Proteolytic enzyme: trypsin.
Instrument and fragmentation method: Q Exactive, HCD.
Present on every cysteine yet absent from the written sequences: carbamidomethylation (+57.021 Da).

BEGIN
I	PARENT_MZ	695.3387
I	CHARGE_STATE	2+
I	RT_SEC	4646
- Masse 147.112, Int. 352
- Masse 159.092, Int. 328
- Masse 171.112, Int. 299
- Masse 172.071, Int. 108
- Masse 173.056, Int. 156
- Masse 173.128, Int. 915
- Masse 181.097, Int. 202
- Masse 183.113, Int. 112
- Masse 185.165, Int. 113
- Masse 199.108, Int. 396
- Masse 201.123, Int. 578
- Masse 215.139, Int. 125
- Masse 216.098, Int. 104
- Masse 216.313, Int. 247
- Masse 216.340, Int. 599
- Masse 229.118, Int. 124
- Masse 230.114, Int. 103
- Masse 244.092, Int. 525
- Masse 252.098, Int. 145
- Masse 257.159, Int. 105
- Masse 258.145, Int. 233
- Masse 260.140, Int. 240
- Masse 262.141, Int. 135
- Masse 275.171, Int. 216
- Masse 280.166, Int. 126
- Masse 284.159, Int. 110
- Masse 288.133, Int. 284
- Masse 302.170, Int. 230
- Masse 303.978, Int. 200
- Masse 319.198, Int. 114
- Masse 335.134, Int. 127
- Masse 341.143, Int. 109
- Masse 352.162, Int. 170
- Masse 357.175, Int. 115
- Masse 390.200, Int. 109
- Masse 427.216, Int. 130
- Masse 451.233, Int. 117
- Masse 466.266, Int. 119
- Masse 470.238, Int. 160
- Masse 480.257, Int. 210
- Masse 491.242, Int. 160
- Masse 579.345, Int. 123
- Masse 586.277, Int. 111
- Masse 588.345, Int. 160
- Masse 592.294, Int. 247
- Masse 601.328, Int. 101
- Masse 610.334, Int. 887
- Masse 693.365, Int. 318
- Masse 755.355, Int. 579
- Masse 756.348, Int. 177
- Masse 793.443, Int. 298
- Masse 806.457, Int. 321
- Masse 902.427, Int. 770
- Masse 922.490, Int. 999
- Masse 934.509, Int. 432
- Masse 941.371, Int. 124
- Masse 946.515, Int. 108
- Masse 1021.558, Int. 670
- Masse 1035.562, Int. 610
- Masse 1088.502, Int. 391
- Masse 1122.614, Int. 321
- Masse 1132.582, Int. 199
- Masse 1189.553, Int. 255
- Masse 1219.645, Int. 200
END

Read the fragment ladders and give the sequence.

The precursor ion (m/z 695.3387, charge 2+) has a neutral mass of 1388.663 Da.

Start at 19.018 (water plus a proton) and follow the y series from the C-terminus:
y1 147.112: +128.094 = K
y2 275.171: +128.059 = Q
y3 390.200: +115.029 = D
y4 491.242: +101.042 = T
y5 592.294: +101.052 = T
y6 755.355: +163.061 = Y
y7 902.427: +147.072 = F
y8 1088.502: +186.075 = W
y9 1189.553: +101.051 = T
From the end of the y ladder to the whole peptide (MH+): 200.12 = a gap that fits L/I + S, or T + V (order open)

Series: b; read from: N-terminus; start: a proton (1.007):
b2 201.123: +200.116 = a gap that fits L/I + S, or T + V (order open)
b3 302.170: +101.047 = T

That gives (200.116 Da)TWFYTTDQK; these steps do not settle the rest.

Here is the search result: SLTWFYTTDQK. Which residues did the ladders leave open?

200.116: SL, 200.116 by calculation
The peptide's calculated mass is 1388.661 Da.

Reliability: 99%
Annotated peaks:
147.11: y1
275.17: y2
390.20: y3
491.24: y4
592.29: y5
755.36: y6
902.43: y7
1088.50: y8
1189.55: y9
201.12: b2
302.17: b3
257.16: y2-H2O
258.15: y2-NH3
288.13: y5-NH3(2+)
586.28: y9-H2O(2+)
183.11: b2-H2O
284.16: b3-H2O
470.24: b4-H2O
173.13: a2
159.09: immonium W
Looks chimeric with: GNPTVEVDLFTAK/2 at m/z 695.86, with b2 172.07, y3 319.20, y4 466.27, y5 579.35, y7 793.44, y8 922.49, y9 1021.56